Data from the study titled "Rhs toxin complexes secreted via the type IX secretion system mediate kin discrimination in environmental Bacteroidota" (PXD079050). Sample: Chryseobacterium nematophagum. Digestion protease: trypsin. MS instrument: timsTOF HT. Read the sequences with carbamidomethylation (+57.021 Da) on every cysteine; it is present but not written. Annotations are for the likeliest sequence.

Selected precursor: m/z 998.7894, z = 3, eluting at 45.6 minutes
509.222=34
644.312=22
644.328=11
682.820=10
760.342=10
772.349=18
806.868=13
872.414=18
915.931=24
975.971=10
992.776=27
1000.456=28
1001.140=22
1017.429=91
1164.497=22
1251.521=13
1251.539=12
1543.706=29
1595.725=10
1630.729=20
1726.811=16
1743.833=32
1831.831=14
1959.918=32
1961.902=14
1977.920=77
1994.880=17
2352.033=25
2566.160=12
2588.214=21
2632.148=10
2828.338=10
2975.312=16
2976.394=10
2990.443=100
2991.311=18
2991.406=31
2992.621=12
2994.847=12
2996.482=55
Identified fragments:
- 760.34: y7
- 1017.43: y9
- 509.22: y9 2+
- 1164.50: y10
- 1251.54: y11
- 682.82: y12 2+
- 644.31: b6
- 1543.71: b13
- 772.35: b13 2+
- 1630.73: b14
- 1743.83: b15
- 872.41: b15 2+
- 915.93: b16 2+
- 1977.92: b17
- 2632.15: b23
- 1000.46: b9-H2O
- 806.87: b14-H2O 2+
- 1726.81: b15-NH3
- 1959.92: b17-H2O
- 992.78: precursor-H2O 3+
Candidate: GNMNKVPYNTYNFSISFPCGPENSEK
Confidence: fairly confident, 90%
Close rivals: none in contention
Modified residues: only the fixed ones | Error: +4.7 ppm | Share of listed intensity explained: 56% | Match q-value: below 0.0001 | Organism: Chryseobacterium nematophagum | Precursor neutral mass: 2993.346 Da | Residues the ladder does not order: G1-V6, P7-F13, P18-C19, G20-N23, S24-K26